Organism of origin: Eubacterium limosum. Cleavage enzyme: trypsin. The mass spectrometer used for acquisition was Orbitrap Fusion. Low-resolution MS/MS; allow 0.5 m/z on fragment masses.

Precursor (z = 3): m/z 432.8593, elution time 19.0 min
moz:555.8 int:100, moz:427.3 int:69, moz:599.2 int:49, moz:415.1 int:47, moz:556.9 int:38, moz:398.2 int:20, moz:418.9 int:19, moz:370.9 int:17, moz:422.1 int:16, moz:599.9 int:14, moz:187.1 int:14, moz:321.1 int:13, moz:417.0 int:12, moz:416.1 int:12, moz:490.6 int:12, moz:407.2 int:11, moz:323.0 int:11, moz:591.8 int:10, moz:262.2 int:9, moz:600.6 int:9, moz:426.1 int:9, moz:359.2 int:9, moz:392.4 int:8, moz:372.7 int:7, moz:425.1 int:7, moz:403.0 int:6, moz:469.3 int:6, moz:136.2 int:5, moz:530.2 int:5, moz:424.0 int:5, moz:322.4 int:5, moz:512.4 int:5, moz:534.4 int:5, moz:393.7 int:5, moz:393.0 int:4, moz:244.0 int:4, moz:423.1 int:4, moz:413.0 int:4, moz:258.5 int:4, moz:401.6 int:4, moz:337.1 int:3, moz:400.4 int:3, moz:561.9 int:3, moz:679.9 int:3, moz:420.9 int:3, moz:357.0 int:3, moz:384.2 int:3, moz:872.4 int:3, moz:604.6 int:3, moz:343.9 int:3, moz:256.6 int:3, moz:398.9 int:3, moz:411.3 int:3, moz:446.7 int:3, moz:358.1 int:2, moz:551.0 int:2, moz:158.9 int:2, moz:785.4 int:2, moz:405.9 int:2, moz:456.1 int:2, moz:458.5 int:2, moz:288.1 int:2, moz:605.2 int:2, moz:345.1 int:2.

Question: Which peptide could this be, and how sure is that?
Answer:
#1 VSMSHDQSYSR	99%

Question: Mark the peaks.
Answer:
| m/z | ion |
|---|---|
| 555.8 | y(9)^2+ |
| 427.3 | precursor-H2O^3+ |
| 599.2 | y(10)^2+ |
| 370.9 | y(9)^3+ |
| 187.1 | b(2) |
| 321.1 | y(5)^2+ |
| 490.6 | y(8)^2+ |
| 407.2 | y(3)-H2O |
| 262.2 | y(2) |
| 136.2 | imm. Y |
| 512.4 | y(4) |
| 561.9 | b(10)^2+ |
| 872.4 | b(8) |
| 446.7 | y(7)^2+ |
| 785.4 | b(7) |

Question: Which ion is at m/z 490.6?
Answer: The peak at m/z 490.6 is y(8)^2+: the last 8 residues (SHDQSYSR), charge 2+.